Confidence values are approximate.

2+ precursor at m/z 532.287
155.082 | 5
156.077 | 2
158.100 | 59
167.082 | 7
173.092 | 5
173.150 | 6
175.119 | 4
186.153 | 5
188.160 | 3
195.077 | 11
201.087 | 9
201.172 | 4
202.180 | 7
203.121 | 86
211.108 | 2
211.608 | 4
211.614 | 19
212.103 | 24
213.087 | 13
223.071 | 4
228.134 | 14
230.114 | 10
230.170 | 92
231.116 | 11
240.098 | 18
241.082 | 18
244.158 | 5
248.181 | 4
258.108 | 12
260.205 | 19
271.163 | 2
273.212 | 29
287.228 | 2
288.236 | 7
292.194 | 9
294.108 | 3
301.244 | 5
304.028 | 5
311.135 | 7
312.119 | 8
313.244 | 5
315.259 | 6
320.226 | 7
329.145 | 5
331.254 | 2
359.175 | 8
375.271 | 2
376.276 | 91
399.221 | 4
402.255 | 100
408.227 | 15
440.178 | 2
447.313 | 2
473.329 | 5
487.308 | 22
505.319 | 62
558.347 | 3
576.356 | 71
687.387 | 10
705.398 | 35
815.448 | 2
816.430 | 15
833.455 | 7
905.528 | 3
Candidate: MVQEAEK(tmt) (confidence 99%)
Modified residues: a TMT 6/10/11-plex tag on K7; Elemental formula: C42[13C]4H79N10[15N]O15S; Monoisotopic mass: 1062.5582 Da; From protein: Heat shock cognate 71 kDa protein (Hspa8, P63017)
Labelled peaks: 173.09 (EA-CO internal) | 201.09 (EA internal) | 203.12 (a2) | 228.13 (VQ internal) | 230.11 (QE-CO internal) | 230.17 (whole tag) | 231.12 (b2) | 240.10 (QE-H2O internal) | 258.11 (QE internal) | 311.14 (QEA-H2O internal) | 329.15 (QEA internal) | 359.18 (b3) | 376.28 (y1) | 408.23 (y5-H2O²⁺) | 487.31 (y2-H2O) | 505.32 (y2) | 558.35 (y3-H2O) | 576.36 (y3) | 687.39 (y4-H2O) | 705.40 (y4) | 815.45 (y5-H2O) | 816.43 (y5-NH3) | 833.46 (y5)

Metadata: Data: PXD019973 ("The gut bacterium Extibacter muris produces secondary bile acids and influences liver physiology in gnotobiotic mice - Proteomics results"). Sample organism: Mus musculus. Recorded for this sample: material: liver. Digestion was done with trypsin. Instrument for these spectra: Q Exactive HF.